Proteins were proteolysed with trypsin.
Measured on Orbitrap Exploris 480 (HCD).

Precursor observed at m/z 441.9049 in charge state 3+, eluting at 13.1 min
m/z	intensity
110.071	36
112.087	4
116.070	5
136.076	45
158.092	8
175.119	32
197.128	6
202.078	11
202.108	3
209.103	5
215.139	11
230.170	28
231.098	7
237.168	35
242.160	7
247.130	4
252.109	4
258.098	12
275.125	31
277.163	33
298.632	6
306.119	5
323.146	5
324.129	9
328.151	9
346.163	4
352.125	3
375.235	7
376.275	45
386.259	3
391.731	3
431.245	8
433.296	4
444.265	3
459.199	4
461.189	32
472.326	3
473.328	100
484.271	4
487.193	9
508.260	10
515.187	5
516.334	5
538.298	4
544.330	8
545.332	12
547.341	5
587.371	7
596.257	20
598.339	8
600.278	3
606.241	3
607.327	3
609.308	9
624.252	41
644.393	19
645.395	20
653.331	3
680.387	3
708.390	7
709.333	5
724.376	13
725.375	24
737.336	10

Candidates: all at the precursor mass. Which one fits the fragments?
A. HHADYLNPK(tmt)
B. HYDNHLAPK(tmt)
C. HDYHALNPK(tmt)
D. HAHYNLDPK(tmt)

A

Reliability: 0.99
Fragment annotation: 110.071 is H immonium | 136.076 is Y immonium | 209.103 is internal-HA | 230.170 is cleaved tag | 231.098 is b4^2 | 237.168 is y2^2 | 247.130 is a2 | 275.125 is b2 | 324.129 is internal-HAD | 328.151 is b3-H2O | 346.163 is b3 | 376.275 is y1 | 461.189 is b4 | 473.328 is y2 | 487.193 is internal-HADY | 587.371 is y3 | 596.257 is a5 | 606.241 is b5-H2O | 624.252 is b5 | 737.336 is b6